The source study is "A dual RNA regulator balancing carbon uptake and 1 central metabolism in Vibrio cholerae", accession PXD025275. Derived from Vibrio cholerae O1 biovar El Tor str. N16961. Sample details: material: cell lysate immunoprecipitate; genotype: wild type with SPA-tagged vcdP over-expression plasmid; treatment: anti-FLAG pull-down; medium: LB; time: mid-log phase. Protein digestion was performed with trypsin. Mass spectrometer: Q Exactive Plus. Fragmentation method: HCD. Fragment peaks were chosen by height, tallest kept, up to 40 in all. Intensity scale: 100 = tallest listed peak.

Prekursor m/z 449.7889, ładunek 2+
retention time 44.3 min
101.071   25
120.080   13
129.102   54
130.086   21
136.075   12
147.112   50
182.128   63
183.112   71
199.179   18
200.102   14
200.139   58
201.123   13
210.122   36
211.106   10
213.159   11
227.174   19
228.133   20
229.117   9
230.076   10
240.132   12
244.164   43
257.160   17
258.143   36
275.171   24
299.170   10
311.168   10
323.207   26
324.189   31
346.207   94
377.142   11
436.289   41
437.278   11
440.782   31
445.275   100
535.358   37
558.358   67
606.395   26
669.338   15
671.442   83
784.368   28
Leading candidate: QVLLVAQK
Conf.: 99%
Alternatives: none
Modifications: none; Formula: C41H75N11O11; Backbone bonds with an ion: 6 of 7; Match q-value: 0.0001; Species: Vibrio cholerae; Observed mass: 897.563 Da
Assigned peaks: 147.112 y1; 275.171 y2; 346.207 y3; 445.275 y4; 558.358 y5; 671.442 y6; 228.133 b2; 129.102 y1-H2O; 130.086 y1-NH3; 257.160 y2-H2O; 258.143 y2-NH3; 210.122 b2-H2O; 211.106 b2-NH3; 323.207 b3-H2O; 324.189 b3-NH3; 436.289 b4-H2O; 437.278 b4-NH3; 535.358 b5-H2O; 606.395 b6-H2O; 101.071 a1; 200.139 a2; 440.782 p-H2O++; 199.179 internal LL-CO; 200.102 internal AQ; 213.159 internal VL; 227.174 internal LL; 299.170 internal VAQ